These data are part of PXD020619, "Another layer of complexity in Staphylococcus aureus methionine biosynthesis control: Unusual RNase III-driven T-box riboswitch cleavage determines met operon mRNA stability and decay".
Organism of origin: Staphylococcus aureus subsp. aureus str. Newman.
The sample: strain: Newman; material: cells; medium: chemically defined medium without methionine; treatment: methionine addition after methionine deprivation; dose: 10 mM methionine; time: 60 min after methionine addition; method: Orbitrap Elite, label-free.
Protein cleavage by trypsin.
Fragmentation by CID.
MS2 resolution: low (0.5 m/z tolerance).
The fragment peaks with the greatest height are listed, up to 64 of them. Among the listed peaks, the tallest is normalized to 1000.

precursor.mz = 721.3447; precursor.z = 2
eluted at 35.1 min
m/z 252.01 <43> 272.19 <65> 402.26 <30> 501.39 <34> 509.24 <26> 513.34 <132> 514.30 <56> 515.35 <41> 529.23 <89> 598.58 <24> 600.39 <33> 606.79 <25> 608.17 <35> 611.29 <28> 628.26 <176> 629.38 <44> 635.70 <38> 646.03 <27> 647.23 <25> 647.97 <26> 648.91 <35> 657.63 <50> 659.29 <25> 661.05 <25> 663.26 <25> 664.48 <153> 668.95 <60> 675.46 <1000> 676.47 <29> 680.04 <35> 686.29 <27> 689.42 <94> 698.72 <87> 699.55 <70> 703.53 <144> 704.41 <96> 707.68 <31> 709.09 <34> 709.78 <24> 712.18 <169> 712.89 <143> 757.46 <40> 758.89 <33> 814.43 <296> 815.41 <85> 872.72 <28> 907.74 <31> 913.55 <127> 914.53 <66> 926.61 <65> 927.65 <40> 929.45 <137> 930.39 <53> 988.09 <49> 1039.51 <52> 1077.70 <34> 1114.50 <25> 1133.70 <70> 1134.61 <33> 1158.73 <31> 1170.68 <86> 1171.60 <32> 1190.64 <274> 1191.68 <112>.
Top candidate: [Carbamidomethyl]-GHGGYVGEDQIPR
Match probability: 0.85
Mass error: +0.2 ppm | Bonds covered: 7 of 12 | Species: Staphylococcus aureus | Neutral mass: 1440.675 Da
Fragment matches: {"y2": 272.19, "y4": 513.34, "y4+i": 514.30, "b5": 529.23, "b6 or y5": 628.26, "y12^2": 664.48, "precursor-H2O^2": 712.18, "y6": 757.46, "y7 or b8": 814.43, "y8": 913.55, "y8+i": 914.53, "b9": 929.45, "b9+i": 930.39, "b10-H2O": 1039.51, "y10": 1133.70, "y10+i": 1134.61, "b11": 1170.68, "b11+i": 1171.60, "y11": 1190.64, "y11+i": 1191.68}